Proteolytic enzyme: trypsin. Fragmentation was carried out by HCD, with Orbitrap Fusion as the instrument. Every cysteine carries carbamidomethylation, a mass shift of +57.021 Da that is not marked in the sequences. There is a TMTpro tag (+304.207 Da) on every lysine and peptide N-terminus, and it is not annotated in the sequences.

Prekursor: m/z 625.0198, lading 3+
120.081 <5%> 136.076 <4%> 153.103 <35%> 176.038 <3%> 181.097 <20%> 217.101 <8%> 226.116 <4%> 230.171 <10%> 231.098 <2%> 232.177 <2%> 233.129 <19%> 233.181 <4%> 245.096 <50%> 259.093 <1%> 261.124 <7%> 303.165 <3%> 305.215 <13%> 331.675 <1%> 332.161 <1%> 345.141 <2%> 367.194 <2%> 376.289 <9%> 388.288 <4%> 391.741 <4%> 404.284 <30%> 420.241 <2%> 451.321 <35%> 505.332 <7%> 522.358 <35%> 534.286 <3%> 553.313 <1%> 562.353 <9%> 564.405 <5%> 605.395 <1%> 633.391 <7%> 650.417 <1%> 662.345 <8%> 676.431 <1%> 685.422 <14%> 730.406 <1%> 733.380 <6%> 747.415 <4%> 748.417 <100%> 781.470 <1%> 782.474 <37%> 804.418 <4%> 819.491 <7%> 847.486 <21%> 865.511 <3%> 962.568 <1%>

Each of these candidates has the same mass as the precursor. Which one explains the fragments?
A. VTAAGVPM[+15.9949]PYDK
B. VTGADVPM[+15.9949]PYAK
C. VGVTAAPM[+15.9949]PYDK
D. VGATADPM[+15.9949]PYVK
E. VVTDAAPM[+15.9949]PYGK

VTGADVPM[+15.9949]PYAK, choice B. Matched b and y fragment ions: 3 for A, 11 for B, 2 for C, 3 for D and 2 for E.

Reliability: 0.99
Ions assigned: imm. Y 136.076 | internal-PM[+15.9949]-28 217.101 | internal-PY-28 233.129 | internal-PM[+15.9949] 245.096 | internal-PY 261.124 | cleaved tag 305.215 | internal-PYA 332.161 | internal-TGAD 345.141 | a1 376.289 | y4^2+ 391.741 | b1 404.284 | y1 451.321 | b2 505.332 | y2 522.358 | b3 562.353 | a4 605.395 | b4 633.391 | y3 685.422 | b5-18 730.406 | b5 748.417 | y4 782.474 | a6 819.491 | b6 847.486 | y5-64 865.511 | y6-64 962.568